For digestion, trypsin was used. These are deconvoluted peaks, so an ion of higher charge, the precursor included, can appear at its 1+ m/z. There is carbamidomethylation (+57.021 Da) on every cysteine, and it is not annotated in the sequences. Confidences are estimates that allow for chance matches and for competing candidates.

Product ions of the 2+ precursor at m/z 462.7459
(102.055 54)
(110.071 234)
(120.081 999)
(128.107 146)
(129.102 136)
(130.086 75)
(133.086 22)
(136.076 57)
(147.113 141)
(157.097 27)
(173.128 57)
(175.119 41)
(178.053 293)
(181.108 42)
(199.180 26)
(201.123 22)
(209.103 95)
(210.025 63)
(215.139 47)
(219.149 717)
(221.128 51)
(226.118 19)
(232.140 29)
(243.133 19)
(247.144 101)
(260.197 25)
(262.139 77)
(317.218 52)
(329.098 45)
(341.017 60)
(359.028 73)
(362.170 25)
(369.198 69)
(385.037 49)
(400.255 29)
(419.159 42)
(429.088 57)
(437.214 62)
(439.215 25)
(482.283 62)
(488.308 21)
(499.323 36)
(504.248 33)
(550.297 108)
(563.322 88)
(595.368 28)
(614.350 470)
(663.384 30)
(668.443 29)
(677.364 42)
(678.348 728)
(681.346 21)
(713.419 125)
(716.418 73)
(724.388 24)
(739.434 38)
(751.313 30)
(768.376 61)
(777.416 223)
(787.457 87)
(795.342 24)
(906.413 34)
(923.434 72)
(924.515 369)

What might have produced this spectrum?
FVDVM[+15.9949]GLK [very high]

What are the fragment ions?
120.081 is imm F, 678.348 is y6, 219.149 is a2, 614.350 is y6-CH4SO, 777.416 is y7, 147.113 is y1, 129.102 is y1-H2O, 713.419 is y7-CH4SO, 247.144 is b2, 563.322 is y5, 130.086 is y1-NH3, 317.218 is y3, 419.159 is int(DVM[+15.9949]G), 499.323 is y5-CH4SO, 400.255 is y4-CH4SO, 362.170 is b3, 260.197 is y2

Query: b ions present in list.
b2 and b3.